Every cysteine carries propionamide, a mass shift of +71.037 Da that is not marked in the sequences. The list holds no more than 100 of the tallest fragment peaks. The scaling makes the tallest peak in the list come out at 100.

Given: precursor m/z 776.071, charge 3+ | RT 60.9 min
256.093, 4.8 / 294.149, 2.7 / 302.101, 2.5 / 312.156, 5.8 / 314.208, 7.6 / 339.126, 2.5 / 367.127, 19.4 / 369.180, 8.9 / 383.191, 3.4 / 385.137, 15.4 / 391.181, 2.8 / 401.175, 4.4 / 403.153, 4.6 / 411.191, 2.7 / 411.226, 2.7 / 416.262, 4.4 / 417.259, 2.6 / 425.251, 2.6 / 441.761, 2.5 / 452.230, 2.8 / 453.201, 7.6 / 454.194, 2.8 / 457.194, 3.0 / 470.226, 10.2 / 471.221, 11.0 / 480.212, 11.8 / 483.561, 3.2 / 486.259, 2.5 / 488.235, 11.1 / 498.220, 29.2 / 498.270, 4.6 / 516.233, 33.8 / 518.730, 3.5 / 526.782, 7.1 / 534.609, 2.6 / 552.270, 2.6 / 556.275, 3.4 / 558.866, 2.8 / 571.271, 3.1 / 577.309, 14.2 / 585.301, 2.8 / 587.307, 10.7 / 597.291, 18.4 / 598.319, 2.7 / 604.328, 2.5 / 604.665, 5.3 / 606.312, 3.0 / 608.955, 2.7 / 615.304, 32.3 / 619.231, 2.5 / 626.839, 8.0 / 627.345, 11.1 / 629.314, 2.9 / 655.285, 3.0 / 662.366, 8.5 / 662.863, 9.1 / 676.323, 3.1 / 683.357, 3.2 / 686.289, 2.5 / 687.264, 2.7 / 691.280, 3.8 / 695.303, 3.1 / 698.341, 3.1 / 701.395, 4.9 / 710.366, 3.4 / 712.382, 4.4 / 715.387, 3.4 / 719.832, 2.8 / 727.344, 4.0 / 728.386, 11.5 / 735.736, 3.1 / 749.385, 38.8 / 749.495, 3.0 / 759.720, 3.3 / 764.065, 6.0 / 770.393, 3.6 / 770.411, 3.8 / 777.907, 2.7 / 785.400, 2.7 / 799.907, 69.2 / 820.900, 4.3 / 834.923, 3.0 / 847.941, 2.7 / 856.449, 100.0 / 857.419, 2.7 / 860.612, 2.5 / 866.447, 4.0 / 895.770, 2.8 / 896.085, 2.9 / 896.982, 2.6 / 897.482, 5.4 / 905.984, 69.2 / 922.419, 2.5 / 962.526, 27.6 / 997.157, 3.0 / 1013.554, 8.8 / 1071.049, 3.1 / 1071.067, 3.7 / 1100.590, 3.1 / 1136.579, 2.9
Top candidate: EGDTLVLTCAVTGNPRPN(+0.98)QIR
Match probability: 80%
Alternatives: EGDTLVLTCAVTGN(+0.98)PRPNQIR (10%)
The site of the modification is ambiguous.
Protein's organism: Homo sapiens
Neutral mass: 2325.191 Da
Fragment matches (first sequence):
  856.449 y15^2+
  799.907 y14^2+
  905.984 y16^2+
  749.385 y13^2+
  516.233 b5
  615.304 b6
  498.220 b5-18
  962.526 y17^2+
  597.291 b6-18
  385.137 b4-18
  577.309 y10^2+
  728.386 b7
  488.235 a5
  627.345 y11^2+ M+1
  587.307 a6
  662.863 y12^2+ M+1
  662.366 y12^2+
  626.839 y11^2+
  314.208 int. TLV
  526.782 y9^2+
  897.482 y16-17^2+
  403.153 b4
  498.270 y8^2+
  416.262 y3
  770.393 p-17^3+
  710.366 b7-18
  1136.579 y10-17
  847.941 y15-17^2+
  896.982 y16-18^2+
  302.101 b3

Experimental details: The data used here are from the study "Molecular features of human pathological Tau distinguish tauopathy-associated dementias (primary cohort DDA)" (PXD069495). The sample material stems from Homo sapiens. Recorded for this sample: material: cerebral cortex; clinical group: chronic traumatic encephalopathy; extract: sarkosyl-insoluble fraction. enzyme=trypsin. Spectrometer: timsTOF Pro.